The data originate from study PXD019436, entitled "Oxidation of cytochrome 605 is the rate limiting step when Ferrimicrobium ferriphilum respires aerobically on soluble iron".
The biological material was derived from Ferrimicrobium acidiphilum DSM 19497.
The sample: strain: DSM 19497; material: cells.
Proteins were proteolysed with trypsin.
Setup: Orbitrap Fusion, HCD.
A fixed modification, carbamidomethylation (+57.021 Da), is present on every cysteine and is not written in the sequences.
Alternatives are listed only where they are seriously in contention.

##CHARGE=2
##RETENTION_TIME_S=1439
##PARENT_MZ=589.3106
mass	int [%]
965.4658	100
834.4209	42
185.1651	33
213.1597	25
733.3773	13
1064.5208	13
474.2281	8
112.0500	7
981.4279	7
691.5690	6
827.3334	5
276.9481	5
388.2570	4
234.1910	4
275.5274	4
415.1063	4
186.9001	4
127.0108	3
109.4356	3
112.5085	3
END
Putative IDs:
* IVMTTEDGIAK (confident)
Modifications: none | Elemental formula: C50H88N12O18S | Error: +0.5 ppm | Bonds covered: 5 of 10 | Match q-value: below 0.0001 | Protein match: Protein translocase subunit SecA (secA, A0A0D8FVV7) | Residues: 259-269 | Neutral mass: 1176.607 Da
Fragment matches: 185.1651 a2; 213.1597 b2; 388.2570 y4; 474.2281 y9-H2O 2+; 733.3773 y7; 834.4209 y8; 965.4658 y9; 1064.5208 y10